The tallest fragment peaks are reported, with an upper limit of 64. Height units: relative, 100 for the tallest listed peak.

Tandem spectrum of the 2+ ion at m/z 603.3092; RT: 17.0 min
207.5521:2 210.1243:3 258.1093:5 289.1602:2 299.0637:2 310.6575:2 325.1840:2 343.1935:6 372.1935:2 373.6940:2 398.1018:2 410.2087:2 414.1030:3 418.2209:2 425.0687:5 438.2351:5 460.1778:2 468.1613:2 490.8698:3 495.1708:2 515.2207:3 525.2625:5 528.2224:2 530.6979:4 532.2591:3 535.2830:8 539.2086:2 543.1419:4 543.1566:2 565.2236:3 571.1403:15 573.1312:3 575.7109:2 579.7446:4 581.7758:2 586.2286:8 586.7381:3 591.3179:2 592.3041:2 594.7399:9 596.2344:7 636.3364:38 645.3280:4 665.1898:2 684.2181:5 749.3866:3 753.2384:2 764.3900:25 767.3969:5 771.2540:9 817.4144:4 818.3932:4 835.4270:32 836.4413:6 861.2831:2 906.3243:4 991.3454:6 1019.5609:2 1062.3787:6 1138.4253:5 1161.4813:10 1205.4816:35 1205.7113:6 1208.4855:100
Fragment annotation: y6 636.3364, y8 835.4270, y7 764.3900, y5 535.2830, b3 258.1093, y8-NH3 818.3932, y8-H2O 817.4144, y7-H2O 2+ 373.6940, y10 1019.5609, y8 2+ 418.2209
Proposed peptides:
  ADAIAQTSTTAR (99%)
Mass error: -0.8 ppm | Share of listed intensity explained: 26% | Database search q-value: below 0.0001 | Precursor neutral mass: 1204.604 Da

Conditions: Sample species: Caulobacter vibrioides NA1000. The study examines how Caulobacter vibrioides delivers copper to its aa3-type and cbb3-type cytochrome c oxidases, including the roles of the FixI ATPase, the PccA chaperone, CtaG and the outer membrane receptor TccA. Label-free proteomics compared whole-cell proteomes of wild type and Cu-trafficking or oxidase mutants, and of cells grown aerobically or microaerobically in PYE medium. Sample details: strain: NA1000; material: whole cells. Peptides were generated by digestion with trypsin. These spectra were measured on timsTOF Pro.